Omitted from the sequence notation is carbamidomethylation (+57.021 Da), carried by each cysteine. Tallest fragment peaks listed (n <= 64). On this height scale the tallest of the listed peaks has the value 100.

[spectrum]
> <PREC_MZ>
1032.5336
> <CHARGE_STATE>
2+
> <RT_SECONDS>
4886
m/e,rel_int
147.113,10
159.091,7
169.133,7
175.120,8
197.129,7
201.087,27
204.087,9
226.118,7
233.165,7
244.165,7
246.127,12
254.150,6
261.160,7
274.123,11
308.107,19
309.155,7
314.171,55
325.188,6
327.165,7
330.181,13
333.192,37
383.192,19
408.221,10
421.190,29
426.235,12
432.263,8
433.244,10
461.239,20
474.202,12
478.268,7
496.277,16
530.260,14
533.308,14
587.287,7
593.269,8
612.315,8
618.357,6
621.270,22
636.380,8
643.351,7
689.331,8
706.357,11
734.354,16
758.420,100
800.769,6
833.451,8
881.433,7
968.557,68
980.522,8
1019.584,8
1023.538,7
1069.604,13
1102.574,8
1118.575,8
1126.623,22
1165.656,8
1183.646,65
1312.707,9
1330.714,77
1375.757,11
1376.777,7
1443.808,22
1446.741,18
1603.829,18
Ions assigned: 147.113 [y1], 333.192 [y2], 432.263 [y3], 533.308 [y4], 758.420 [y6], 968.557 [y8], 1069.604 [y9], 1126.623 [y10], 1183.646 [y11], 1330.714 [y12], 1443.808 [y13], 1603.829 [y14], 201.087 [b2], 314.171 [b3], 461.239 [b4], 621.270 [b5], 734.354 [b6], 643.351 [y5-H2O], 1312.707 [y12-H2O], 433.244 [a4], 706.357 [a6], 1023.538 [precursor-H2O++], 226.118 [int PQ], 233.165 [int LF-CO], 246.127 [int CI-CO], 261.160 [int LF], 274.123 [int CI], 308.107 [int FC], 309.155 [int PQT-H2O], 327.165 [int PQT], 421.190 [int LFC], 426.235 [int PQTV], 612.315 [int PQTVW], 159.091 [imm W]
Possible peptides:
1. AELFCIFGGTPLPQTVWK (very high)
Modifications: only the fixed ones | Chemical formula: C98H146N22O25S | Matched intensity: 74% | Bond coverage: 14 of 17 | Organism: Psylliodes chrysocephalus

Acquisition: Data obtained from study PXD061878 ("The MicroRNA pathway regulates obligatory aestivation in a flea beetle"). Species sampled: Psylliodes chrysocephalus. Experimental condition: material: whole body, adult females (pool of 4). Peptides were generated by digestion with trypsin. Note that the data were acquired on Q Exactive with HCD fragmentation.